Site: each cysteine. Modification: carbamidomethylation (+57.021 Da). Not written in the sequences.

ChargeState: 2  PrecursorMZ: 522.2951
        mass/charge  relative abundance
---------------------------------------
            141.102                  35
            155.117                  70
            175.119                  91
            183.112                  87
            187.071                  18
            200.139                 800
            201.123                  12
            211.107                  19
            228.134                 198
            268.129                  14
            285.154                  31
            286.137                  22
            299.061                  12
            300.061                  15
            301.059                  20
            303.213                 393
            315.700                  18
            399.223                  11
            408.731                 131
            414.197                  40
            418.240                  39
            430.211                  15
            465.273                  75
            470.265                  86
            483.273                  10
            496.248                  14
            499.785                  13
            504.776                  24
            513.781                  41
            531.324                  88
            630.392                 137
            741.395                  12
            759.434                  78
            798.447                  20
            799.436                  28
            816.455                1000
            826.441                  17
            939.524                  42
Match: NIGEVLDKR (high, 99%)
PTMs: none
Formula: C44H78N14O15
Calculated monoisotopic mass: 1042.5771 Da
Precursor mass error: -1.4 ppm
Explained intensity: 87%
Bond coverage: 8 of 8
From protein: Serine/threonine-protein kinase PRP4 homolog (PRP4K, Q13523)
Location: 678-686
Protein's organism: Homo sapiens
Order taken from the database: none
Marked peaks:
ion	m/z
y1+	175.119
y2+	303.213
y3+	418.240
y4+	531.324
y5+	630.392
y5++	315.700
y6+	759.434
y7+	816.455
y7++	408.731
y8++	465.273
b2+	228.134
b3+	285.154
b4+	414.197
y7-H2O+	798.447
y7-NH3+	799.436
b2-NH3+	211.107
b3-NH3+	268.129
a2+	200.139
prec-NH3++	513.781
internal GE	187.071
internal GEV	286.137
internal IGEV	399.223

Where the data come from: Sample organism: Homo sapiens. Note that fragmentation was by HCD.